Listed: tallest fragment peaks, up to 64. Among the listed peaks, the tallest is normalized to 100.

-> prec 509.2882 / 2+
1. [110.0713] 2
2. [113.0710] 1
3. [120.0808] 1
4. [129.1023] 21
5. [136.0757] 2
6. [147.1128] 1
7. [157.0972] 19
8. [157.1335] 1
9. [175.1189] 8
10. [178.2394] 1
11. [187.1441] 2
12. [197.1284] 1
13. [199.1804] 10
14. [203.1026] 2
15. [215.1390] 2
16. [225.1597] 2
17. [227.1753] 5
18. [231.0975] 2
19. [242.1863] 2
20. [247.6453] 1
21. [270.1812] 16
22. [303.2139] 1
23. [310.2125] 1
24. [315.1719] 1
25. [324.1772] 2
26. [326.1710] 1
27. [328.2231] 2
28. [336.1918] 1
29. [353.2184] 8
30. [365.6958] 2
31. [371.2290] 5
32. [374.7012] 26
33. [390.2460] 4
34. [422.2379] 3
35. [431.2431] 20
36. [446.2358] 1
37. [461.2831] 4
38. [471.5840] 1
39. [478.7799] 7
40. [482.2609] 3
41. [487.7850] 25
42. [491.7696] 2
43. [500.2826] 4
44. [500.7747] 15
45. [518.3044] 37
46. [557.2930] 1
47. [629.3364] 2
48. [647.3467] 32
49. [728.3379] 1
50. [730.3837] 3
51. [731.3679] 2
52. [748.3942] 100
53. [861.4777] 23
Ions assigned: y1 175.1189 | b2-NH3 225.1597 | b2 242.1863 | y2 303.2139 | y5-H2O^2+ 315.1719 | y5^2+ 324.1772 | b3-H2O 353.2184 | b3 371.2290 | y3 390.2460 | b4-H2O 482.2609 | p-H2O^2+ 500.2826 | p-NH3^2+ 500.7747 | y4 518.3044 | y5-H2O 629.3364 | y5 647.3467
Peptide matches:
* KLEEQSKR (confidence 99%)
Modified residues: none
Molecular formula: C42H76N14O15
Error: +0.4 ppm
Cleavages seen: 6 of 7
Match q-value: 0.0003
Source protein: Ras and EF-hand domain-containing protein (RASEF, Q8IZ41)
Neutral mass: 1016.562 Da
Stretches of unproven order: K1-L2

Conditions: This one is from Homo sapiens. Sample details: material: post mortem brain cortex. enzyme=trypsin. Precursors were fragmented using HCD; instrument: Orbitrap Fusion Lumos.